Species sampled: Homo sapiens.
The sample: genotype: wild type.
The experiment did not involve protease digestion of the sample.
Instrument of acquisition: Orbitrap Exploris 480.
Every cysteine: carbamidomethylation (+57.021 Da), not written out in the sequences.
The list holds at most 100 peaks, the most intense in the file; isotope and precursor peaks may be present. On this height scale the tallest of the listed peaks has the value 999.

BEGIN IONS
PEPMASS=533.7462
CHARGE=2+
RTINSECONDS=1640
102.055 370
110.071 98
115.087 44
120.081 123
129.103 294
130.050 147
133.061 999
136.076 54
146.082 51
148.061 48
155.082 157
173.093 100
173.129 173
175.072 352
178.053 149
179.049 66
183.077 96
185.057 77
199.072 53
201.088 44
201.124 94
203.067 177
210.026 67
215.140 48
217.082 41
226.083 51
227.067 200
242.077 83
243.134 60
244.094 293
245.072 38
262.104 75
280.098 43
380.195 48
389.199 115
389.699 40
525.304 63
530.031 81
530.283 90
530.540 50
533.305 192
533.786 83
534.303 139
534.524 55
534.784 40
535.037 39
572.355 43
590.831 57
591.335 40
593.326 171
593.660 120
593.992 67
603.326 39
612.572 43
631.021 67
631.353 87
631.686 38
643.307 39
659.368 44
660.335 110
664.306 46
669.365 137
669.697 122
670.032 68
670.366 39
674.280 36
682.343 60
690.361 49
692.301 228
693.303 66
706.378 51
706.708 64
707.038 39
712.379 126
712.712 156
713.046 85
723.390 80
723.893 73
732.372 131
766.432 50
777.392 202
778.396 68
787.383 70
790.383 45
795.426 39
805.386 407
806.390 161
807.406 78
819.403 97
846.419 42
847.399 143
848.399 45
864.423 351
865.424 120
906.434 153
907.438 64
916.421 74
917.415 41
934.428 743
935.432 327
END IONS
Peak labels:
mz,ion
133.061,y1+
262.104,y2+
660.335,y5+
807.406,y6+
864.423,y7+
203.067,b2+
692.301,b6+
805.386,b7+
934.428,b8+
244.094,y2-H2O+
643.307,y5-NH3+
790.383,y6-NH3+
846.419,y7-H2O+
847.399,y7-NH3+
185.057,b2-H2O+
242.077,b3-H2O+
916.421,b8-H2O+
175.072,a2+
664.306,a6+
777.392,a7+
906.434,a8+
215.140,int EI-CO
243.134,int EI
102.055,immonium E
120.081,immonium F
693.303,b6+ isotope
778.396,a7+ isotope
806.390,b7+ isotope
848.399,y7-NH3+ isotope
865.424,y7+ isotope
907.438,a8+ isotope
935.432,b8+ isotope
Likeliest peptide: DSGFREIEN (99%)
PTMs: none
Elemental formula: C44H67N13O18
Intensity explained: 53%
Bonds covered: 6 of 8
Protein's organism: Homo sapiens
Observed mass: 1065.478 Da